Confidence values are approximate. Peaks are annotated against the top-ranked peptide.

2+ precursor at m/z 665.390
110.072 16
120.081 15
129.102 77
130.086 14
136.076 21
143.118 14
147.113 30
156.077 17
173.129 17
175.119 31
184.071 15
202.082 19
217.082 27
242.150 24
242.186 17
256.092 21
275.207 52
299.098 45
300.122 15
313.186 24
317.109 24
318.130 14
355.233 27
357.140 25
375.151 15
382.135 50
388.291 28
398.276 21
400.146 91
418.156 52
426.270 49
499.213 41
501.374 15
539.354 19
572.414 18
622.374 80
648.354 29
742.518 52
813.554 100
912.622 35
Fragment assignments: 147.113 y1 +K, 275.207 y2 +K, 388.291 y3 +I, 501.374 y4 +L, 572.414 y5 +A, 742.518 y7 +GL, 813.554 y8 +A, 912.622 y9 +V, 202.082 b2 +[Carbamyl]-GT, 317.109 b3 +D, 418.156 b4 +T, 129.102 y1-18, 130.086 y1-17, 184.071 b2-18, 299.098 b3-18, 400.146 b4-18, 499.213 b5-18, 217.082 int. TD, 242.150 int. AGL, 242.186 int. IK, 313.186 int. AGLA, 318.130 int. TDT, 355.233 int. GLAL
Likeliest peptide: [Carbamyl]-GTDTVAGLALIKK
Match probability: 99%
PTMs: carbamylation on the N-terminus; Formula: C58H104N16O19; Monoisotopic mass: 1328.7664 Da; Backbone bonds with an ion: 10 of 12; Protein's organism: Homo sapiens; Precursor neutral mass: 1328.765 Da; Stretches of unproven order: G1-T2, G7-L8

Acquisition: The sample was prepared from Homo sapiens. Experimental condition: material: lung tissue; clinical group: lung squamous cell carcinoma tumor; method: label-free LC-MS/MS, Q Exactive, basic reversed-phase fractionation; fraction: bRPLC fraction 12. The proteins had been digested by trypsin. Peptide fragmentation: HCD.